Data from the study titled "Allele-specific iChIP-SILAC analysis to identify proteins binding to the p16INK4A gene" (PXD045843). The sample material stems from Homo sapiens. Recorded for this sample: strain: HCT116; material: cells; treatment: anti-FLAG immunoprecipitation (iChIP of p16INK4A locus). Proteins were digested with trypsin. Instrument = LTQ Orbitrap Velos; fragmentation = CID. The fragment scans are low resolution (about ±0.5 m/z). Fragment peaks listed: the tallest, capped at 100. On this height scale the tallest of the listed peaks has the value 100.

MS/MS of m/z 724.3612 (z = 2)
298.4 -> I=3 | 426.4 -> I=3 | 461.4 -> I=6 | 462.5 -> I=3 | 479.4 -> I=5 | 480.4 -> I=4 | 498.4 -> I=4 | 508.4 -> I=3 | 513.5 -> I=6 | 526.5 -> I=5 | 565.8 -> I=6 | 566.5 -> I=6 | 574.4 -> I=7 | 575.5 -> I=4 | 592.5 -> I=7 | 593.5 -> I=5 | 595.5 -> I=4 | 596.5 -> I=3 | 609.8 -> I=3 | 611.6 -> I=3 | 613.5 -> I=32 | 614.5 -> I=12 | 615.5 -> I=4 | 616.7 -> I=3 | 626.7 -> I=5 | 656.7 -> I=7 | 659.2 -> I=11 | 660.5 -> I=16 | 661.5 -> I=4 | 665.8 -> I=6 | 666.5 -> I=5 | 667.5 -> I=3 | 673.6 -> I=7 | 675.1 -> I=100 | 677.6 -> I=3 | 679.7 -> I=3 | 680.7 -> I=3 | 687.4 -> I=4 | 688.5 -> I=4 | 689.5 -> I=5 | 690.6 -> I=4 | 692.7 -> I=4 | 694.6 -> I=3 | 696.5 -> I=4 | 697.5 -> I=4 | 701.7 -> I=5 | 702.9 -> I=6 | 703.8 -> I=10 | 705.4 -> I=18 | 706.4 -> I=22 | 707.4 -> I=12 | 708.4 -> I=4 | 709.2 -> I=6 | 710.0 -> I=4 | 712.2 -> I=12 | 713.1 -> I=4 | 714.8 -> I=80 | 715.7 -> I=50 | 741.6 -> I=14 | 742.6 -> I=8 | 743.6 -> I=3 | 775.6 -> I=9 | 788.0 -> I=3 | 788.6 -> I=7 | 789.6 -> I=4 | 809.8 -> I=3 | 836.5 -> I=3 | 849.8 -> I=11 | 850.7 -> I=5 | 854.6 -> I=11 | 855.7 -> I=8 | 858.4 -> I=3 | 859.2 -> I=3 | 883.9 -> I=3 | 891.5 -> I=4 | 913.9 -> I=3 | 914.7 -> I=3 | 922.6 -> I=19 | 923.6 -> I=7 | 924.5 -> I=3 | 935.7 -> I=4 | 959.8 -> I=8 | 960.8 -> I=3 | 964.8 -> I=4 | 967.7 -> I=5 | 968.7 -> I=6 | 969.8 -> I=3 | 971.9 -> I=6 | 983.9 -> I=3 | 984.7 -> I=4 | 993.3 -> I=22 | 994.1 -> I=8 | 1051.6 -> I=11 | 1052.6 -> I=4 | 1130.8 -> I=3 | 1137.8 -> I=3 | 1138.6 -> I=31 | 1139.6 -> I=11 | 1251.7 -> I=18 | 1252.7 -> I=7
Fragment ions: 426.4: y3 +WSK[Label:13C(6)], 513.5: y4 +S, 660.5: y5 +F, 775.6: y6 +D, 922.6: y7 +F, 1051.6: y8 +E, 1138.6: y9 +S, 1251.7: y10 +L, 675.1: y11^2 +P, 673.6: b6, 788.6: b7 +D, 935.7: b8 +F, 508.4: b5-H2O, 498.4: a5, 661.5: y5 M+1, 789.6: b7 M+1, 923.6: y7 M+1, 1052.6: y8 M+1, 1139.6: y9 M+1, 1252.7: y10 M+1
Candidate: VPLSEFDFSWSK[Label:13C(6)], confident
Mods: a heavy SILAC label on K12
Monoisotopic mass: 1446.7127 Da
Cleavages seen: 9 of 11
Protein: ATP-dependent RNA helicase DDX18 (DDX18, Q9NVP1)
Location: 546-557
Taxon: Homo sapiens
Measured neutral mass: 1446.708 Da